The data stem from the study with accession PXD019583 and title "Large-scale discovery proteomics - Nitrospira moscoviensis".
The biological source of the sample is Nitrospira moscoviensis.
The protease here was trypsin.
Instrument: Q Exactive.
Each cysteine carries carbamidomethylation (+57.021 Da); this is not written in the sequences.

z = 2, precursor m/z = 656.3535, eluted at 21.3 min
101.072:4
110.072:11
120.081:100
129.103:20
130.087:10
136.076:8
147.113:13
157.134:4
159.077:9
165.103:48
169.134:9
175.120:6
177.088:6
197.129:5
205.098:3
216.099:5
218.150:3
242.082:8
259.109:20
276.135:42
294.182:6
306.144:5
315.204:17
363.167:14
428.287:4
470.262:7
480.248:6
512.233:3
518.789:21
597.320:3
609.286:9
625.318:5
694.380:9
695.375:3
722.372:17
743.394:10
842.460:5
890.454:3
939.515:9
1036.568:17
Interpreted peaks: 120.081: immonium F, 276.135: b2, 518.789: y10 2+, 259.109: b2-NH3, 129.103: y1-H2O, 1036.568: y10, 315.204: y3, 147.113: y1, 743.394: y7, 130.087: y1-NH3, 169.134: internal PV-CO, 939.515: y9, 609.286: internal PPVGEE, 470.262: y9 2+, 294.182: internal PPV, 480.248: internal PPVGE, 197.129: internal PV, 842.460: y8, 625.318: internal PVGEEL, 101.072: immonium Q, 428.287: y4, 512.233: internal PVGEE, 218.150: y2
Top hit: FQPPVGEELPAK (0.99)
Modifications: none
Formula: C61H94N14O18
Precursor mass error: +4.1 ppm
Explained intensity: 68%
Cleavages seen: 8 of 11
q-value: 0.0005
Species: Nitrospira moscoviensis